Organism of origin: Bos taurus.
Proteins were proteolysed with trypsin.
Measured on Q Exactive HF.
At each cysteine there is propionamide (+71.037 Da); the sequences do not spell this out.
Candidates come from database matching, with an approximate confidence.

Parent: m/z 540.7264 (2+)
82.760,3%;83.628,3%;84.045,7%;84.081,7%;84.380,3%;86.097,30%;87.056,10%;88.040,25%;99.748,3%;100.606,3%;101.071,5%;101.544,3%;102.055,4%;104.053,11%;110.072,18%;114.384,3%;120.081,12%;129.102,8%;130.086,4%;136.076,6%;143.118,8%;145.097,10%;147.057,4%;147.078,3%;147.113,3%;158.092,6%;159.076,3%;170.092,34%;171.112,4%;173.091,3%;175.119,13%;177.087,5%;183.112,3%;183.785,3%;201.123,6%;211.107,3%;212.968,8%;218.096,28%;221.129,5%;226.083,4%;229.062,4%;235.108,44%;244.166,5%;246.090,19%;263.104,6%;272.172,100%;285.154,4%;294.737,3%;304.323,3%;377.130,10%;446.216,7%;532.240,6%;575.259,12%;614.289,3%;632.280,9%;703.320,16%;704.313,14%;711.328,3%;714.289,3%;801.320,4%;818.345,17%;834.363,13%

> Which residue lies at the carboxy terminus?
Arginine, R.

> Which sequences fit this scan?
- DFNEECPR (prob. 0.99)

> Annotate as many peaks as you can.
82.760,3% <unknown>;83.628,3% <unknown>;84.045,7% <Imm-E-H2O>;84.081,7% <unknown>;84.380,3% <unknown>;86.097,30% <unknown>;87.056,10% <Imm-N>;88.040,25% <a1>;99.748,3% <unknown>;100.606,3% <unknown>;101.071,5% <unknown>;101.544,3% <unknown>;102.055,4% <Imm-E>;104.053,11% <unknown>;110.072,18% <unknown>;114.384,3% <unknown>;120.081,12% <Imm-F>;129.102,8% <unknown>;130.086,4% <unknown>;136.076,6% <unknown>;143.118,8% <unknown>;145.097,10% <unknown>;147.057,4% <unknown>;147.078,3% <unknown>;147.113,3% <unknown>;158.092,6% <y1-NH3>;159.076,3% <unknown>;170.092,34% <unknown>;171.112,4% <unknown>;173.091,3% <unknown>;175.119,13% <y1>;177.087,5% <unknown>;183.112,3% <unknown>;183.785,3% <unknown>;201.123,6% <unknown>;211.107,3% <unknown>;212.968,8% <unknown>;218.096,28% <unknown>;221.129,5% <unknown>;226.083,4% <unknown>;229.062,4% <unknown>;235.108,44% <a2>;244.166,5% <unknown>;246.090,19% <unknown>;263.104,6% <b2>;272.172,100% <y2>;285.154,4% <unknown>;294.737,3% <unknown>;304.323,3% <unknown>;377.130,10% <unknown>;446.216,7% <y3>;532.240,6% <unknown>;575.259,12% <y4>;614.289,3% <unknown>;632.280,9% <unknown>;703.320,16% <unknown>;704.313,14% <y5>;711.328,3% <unknown>;714.289,3% <unknown>;801.320,4% <y6-NH3>;818.345,17% <y6>;834.363,13% <unknown>
Likely also present: NMMAACDPR/2 at m/z 540.23, with 246.090 b2, 377.130 b3, 632.280 y5, 703.320 y6, 834.363 y7